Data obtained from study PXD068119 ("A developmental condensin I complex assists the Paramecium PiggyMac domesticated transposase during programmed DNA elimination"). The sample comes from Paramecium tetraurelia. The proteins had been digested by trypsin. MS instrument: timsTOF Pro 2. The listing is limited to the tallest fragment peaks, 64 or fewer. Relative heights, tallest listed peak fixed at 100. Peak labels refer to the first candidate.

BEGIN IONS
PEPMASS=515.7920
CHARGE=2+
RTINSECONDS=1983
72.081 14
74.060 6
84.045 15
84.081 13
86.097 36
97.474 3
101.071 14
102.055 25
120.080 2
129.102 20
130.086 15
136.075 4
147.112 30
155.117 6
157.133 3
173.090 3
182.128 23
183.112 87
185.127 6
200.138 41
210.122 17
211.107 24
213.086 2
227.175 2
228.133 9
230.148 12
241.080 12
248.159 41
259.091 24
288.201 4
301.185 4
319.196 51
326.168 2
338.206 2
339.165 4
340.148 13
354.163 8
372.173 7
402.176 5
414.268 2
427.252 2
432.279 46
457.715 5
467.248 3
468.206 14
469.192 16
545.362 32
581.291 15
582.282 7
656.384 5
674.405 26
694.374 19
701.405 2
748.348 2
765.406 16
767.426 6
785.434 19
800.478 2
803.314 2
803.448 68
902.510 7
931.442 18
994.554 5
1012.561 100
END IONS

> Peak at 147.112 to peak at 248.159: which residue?
They sit 101.047 apart, and that matches threonine (T) (residue mass 101.048).

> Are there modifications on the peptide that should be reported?
The answer is no.

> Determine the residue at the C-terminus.
Lysine [K].

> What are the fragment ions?
y7 = 803.448 | y3 = 319.196 | y4 = 432.279 | a2 = 200.138 | y2 = 248.159 | Imm-L/I = 86.097 | y5 = 545.362 | y1 = 147.112 | y6 = 674.405 | Imm-E = 102.055 | int EE = 259.091 | b2-NH3 = 211.107 | y1-H2O = 129.102 | y7-H2O = 785.434 | b6-H2O = 694.374 | b2-H2O = 210.122 | b7-H2O = 765.406 | b4-NH3 = 469.192 | b5-H2O = 581.291 | y1-NH3 = 130.086 | Imm-E-H2O = 84.045 | a1 = 101.071 | Imm-V = 72.081 | b4-H2O = 468.206 | Imm-K-NH3 = 84.081 | b3-NH3 = 340.148 | y2-H2O = 230.148 | int EE-H2O = 241.080 | b2 = 228.133 | int EEI-H2O = 354.163 | y8 = 902.510 | int EEI = 372.173 | Imm-T = 74.060 | int LA = 185.127 | y3-H2O = 301.185 | b3-H2O = 339.165 | int AT = 173.090 | int LA-CO = 157.133 | y4-H2O = 414.268 | int EILA = 427.252 | int IL = 227.175

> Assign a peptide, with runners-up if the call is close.
QVEEILATK [0.99]

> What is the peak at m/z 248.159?
m/z 248.159 corresponds to y2, i.e. the last 2 residues (TK), charge 1+.

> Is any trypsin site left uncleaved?
None were missed.

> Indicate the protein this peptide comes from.
Trichocyst matrix protein (GSPATT00038084001, A0CFS6), residues 334 to 342 (other genes whose proteins hold it: 4).

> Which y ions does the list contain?
y1, y2, y3, y4, y5, y6, y7 and y8.